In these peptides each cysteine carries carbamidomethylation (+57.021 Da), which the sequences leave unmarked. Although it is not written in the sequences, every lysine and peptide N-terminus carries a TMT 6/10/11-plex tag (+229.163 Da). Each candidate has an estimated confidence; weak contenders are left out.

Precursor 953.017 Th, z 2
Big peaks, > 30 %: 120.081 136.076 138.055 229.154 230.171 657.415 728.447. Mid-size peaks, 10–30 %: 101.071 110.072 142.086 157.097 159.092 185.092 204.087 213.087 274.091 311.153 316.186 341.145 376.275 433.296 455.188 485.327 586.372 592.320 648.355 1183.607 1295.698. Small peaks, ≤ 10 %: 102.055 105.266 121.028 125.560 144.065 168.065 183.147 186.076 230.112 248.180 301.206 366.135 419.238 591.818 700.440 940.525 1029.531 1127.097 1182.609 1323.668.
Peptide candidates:
  ALATAAPDQNIFFSPL (0.99)
Elemental formula: C86[13C]4H138N19[15N]O25
Theoretical neutral mass: 1904.0247 Da
Bond coverage: 10 of 15
Peptide ends: one end was not made by the enzyme
Stretches of unproven order: L2-A3, P7-D8, Q9-N10, P15-L16
Identified fragments:
| m/z | ion |
|---|---|
| 101.071 | immonium Q |
| 120.081 | immonium F |
| 157.097 | SP-CO internal |
| 185.092 | SP internal |
| 213.087 | PD internal |
| 229.154 | y2+ |
| 230.171 | intact tag |
| 301.206 | b1+ |
| 316.186 | y3+ |
| 341.145 | PDQ internal |
| 455.188 | PDQN internal |
| 485.327 | b3+ |
| 586.372 | b4+ |
| 592.320 | y5-H2O+ |
| 657.415 | b5+ |
| 728.447 | b6+ |
| 940.525 | b8+ |
| 1182.609 | b10+ |
| 1183.607 | b10+ iso1 |
| 1295.698 | b11+ |

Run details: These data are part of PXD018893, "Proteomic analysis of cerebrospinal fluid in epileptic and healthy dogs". The origin of the sample is Canis lupus familiaris. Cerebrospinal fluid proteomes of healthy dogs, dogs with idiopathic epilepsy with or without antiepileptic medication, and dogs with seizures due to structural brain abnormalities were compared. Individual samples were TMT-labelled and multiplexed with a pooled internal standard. Recorded for this sample: material: cerebrospinal fluid. Digestion protease: trypsin. Acquisition instrument: Q Exactive Plus.